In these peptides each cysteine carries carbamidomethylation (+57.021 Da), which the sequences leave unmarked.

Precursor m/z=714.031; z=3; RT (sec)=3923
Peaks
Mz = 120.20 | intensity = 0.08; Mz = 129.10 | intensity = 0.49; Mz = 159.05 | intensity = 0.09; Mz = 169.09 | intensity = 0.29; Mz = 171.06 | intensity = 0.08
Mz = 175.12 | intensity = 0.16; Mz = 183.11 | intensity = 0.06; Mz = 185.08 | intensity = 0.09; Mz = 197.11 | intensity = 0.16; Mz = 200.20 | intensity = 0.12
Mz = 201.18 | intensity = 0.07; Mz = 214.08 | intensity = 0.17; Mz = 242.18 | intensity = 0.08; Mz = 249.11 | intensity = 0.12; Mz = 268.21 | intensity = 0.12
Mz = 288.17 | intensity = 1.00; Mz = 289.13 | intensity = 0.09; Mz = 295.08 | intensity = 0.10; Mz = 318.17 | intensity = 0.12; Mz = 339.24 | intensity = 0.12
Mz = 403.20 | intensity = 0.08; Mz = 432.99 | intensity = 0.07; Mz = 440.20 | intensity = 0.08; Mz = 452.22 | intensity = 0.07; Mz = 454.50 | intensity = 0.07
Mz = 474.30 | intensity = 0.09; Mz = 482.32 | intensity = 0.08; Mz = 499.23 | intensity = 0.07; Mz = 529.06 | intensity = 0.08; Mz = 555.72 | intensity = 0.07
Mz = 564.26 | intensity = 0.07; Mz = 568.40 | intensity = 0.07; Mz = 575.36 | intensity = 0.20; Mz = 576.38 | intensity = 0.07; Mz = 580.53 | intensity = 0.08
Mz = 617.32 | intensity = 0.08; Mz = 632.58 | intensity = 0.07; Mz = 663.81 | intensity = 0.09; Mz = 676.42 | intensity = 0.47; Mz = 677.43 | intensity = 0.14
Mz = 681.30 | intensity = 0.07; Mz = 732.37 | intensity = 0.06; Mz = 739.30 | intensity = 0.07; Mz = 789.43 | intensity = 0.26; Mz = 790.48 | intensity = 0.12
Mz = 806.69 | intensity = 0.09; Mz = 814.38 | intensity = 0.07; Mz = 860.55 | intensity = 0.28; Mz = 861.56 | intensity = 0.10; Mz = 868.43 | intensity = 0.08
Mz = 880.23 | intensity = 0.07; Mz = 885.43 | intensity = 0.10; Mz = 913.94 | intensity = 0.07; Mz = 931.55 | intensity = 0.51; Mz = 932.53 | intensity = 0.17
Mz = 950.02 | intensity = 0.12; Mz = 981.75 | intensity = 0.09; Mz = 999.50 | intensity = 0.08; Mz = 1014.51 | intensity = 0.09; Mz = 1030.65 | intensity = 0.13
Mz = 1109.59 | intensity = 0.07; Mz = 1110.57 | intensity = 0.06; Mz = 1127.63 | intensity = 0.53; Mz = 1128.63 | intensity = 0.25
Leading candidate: IGFM[Oxidation]M[Oxidation]SDAKPVAALTTADLR - 99%
PTMs: oxidation on M4 and oxidation on M5 | Elemental formula: C92H154N24O30S2 | Intensity explained: 58% | Backbone bonds with an ion: 15 of 19 | Protein: Linear gramicidin synthetase subunit D (mps2, Q3L891) | Protein's organism: Mycolicibacterium smegmatis | Stretches of unproven order: I1-G2, M4-D7
Annotation:
m/z 288.17: y2
m/z 1127.63: y11
m/z 931.55: y9
m/z 676.42: y6
m/z 860.55: y8
m/z 789.43: y7
m/z 1128.63: y11 M+1
m/z 575.36: y5
m/z 932.53: y9 M+1
m/z 175.12: y1
m/z 677.43: y6 M+1
m/z 1030.65: y10
m/z 318.17: b3
m/z 790.48: y7 M+1
m/z 885.43: b8
m/z 861.56: y8 M+1
m/z 474.30: y4
m/z 663.81: y13++
m/z 403.20: y3
m/z 120.20: imm. F
m/z 171.06: b2
m/z 576.38: y5 M+1
m/z 1109.59: y11-H2O
m/z 564.26: y11++
m/z 814.38: b7
m/z 681.30: b6-H2O

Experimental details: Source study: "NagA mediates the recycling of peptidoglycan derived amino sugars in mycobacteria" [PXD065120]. Organism: Mycolicibacterium smegmatis. Experimental condition: material: whole cells; medium: Middlebrook 7H9; time: mid-exponential phase (OD600 0.8); genotype: nagA deletion mutant. Digestion: trypsin. Instrument | Orbitrap Fusion. The fragment scans are low resolution (about ±0.5 m/z).